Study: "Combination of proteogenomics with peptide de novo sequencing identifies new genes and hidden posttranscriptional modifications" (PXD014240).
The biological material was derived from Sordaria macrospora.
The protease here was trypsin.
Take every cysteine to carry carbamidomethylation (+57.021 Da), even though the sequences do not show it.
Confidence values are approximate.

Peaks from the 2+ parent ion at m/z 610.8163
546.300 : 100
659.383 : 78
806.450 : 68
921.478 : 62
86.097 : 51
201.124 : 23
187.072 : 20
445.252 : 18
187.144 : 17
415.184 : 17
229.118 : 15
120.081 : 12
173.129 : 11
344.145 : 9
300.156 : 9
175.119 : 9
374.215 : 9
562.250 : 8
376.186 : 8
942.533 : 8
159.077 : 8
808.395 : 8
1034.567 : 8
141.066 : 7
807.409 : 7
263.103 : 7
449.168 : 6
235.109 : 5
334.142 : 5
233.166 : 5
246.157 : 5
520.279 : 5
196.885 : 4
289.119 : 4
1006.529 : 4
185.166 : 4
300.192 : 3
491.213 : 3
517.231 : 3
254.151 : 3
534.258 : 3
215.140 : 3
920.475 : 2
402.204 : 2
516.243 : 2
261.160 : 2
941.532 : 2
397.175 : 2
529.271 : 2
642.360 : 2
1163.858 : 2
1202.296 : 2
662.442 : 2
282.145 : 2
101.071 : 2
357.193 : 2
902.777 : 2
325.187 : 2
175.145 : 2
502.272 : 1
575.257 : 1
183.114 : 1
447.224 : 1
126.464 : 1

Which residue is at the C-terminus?
Arginine, i.e. R.

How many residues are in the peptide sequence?
Its length is 11 residues.

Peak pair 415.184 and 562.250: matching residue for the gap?
The match is phenylalanine (F): gap 147.066, residue mass 147.068.

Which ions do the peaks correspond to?
175.119 (y1), 246.157 (y2), 374.215 (y3), 445.252 (y4), 546.300 (y5), 659.383 (y6), 806.450 (y7), 921.478 (y8), 1034.567 (y9), 187.072 (b2), 300.156 (b3), 415.184 (b4), 562.250 (b5), 357.193 (y3-NH3), 529.271 (y5-NH3), 642.360 (y6-NH3), 282.145 (b3-H2O), 397.175 (b4-H2O), 159.077 (a2), 534.258 (a5), 187.144 (internal-IT-CO), 201.124 (internal-DL-CO), 215.140 (internal-IT), 229.118 (internal-DL), 233.166 (internal-FI-CO), 235.109 (internal-DF-CO), 261.160 (internal-FI), 263.103 (internal-DF), 344.145 (internal-DLD), 376.186 (internal-LDF), 491.213 (internal-DLDF), 86.097 (Imm-L/I), 101.071 (Imm-Q), 120.081 (Imm-F)

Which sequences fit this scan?
ADLDFITAQAR
Estimated confidence: 0.99
Competing matches: none

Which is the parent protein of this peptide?
PPM-type phosphatase domain-containing protein (SMACR_07230, A0A8S8ZS67), residues 447 to 457.

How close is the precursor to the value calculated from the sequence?
Using the theoretical m/z of 610.8171, one obtains an error of -1.4 ppm.

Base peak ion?
m/z 546.300 is y5: the last 5 residues (TAQAR), charge 1+.

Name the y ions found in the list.
y1, y2, y3, y4, y5, y6, y7, y8 and y9.